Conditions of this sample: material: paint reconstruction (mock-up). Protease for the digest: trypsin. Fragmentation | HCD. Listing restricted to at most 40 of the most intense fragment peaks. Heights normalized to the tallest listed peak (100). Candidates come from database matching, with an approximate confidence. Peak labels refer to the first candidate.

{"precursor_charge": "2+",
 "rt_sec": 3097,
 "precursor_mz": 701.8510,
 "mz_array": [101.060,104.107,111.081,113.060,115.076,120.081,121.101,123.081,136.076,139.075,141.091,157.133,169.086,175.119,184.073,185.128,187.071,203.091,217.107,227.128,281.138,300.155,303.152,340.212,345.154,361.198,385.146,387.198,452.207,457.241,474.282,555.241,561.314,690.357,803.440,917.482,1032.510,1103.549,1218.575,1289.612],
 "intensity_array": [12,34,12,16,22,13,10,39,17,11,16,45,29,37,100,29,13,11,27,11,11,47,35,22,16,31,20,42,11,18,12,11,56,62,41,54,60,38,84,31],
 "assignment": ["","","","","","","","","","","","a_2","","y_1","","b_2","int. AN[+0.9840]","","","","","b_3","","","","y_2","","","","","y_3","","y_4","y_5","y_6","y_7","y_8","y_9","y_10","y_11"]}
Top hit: IAN[+0.9840]ADNLESIWR (prob. 99%)
Monoisotopic mass: 1401.6888 Da
Error: -1.0 ppm
Bonds covered: 11 of 11
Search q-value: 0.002